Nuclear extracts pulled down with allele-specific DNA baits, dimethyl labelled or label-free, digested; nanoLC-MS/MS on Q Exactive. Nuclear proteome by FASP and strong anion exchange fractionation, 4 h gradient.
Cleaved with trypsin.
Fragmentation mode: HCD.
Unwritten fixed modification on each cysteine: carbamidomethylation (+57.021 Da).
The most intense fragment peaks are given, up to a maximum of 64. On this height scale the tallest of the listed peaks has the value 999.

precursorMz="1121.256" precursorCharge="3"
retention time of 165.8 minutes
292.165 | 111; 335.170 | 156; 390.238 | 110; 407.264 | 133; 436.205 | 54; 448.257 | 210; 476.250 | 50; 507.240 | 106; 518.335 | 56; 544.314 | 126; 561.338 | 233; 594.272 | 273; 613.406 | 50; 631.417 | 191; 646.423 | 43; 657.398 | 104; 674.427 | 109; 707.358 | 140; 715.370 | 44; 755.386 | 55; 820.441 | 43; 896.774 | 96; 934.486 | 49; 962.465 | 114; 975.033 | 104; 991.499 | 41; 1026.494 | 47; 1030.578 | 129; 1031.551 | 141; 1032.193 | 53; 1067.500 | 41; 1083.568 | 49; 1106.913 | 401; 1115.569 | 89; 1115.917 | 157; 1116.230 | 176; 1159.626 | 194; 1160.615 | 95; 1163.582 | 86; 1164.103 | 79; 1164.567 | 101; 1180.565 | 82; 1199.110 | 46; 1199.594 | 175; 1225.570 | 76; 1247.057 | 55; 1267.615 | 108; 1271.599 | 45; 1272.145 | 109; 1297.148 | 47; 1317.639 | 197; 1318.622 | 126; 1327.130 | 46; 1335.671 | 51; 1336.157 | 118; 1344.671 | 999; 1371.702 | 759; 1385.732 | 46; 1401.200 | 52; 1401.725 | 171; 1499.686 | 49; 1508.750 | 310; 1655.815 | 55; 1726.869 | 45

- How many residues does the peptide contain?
  Its length is 31 residues.

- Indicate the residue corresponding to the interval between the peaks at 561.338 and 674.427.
  The two peaks differ by 113.089; this matches leucine or isoleucine (L/I), residue mass 113.084.

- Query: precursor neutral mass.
  M = (m/z − 1.00728) × 3 = 3360.746 Da.

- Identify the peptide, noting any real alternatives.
    [Carbamyl]-ILYKLPGHAGSINEVAFHPDEPIIISASSDK, probability 0.95

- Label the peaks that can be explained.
  y4: 436.205
y5: 507.240
y6: 594.272
y7: 707.358
y8: 820.441
y10: 1030.578
y11: 1159.626
y13: 1371.702
y14: 1508.750
y15: 1655.815
y16: 1726.869
y22²⁺: 1163.582
y23²⁺: 1199.110
y24²⁺: 1267.615
y26²⁺: 1344.671
y27²⁺: 1401.200
b4: 561.338
b5: 674.427
y19-NH3²⁺: 1026.494
y26-H2O²⁺: 1335.671
y26-NH3²⁺: 1336.157
b4-NH3: 544.314
b5-NH3: 657.398
p-NH3³⁺: 1115.569
internal-YK: 292.165
internal-LYKL: 518.335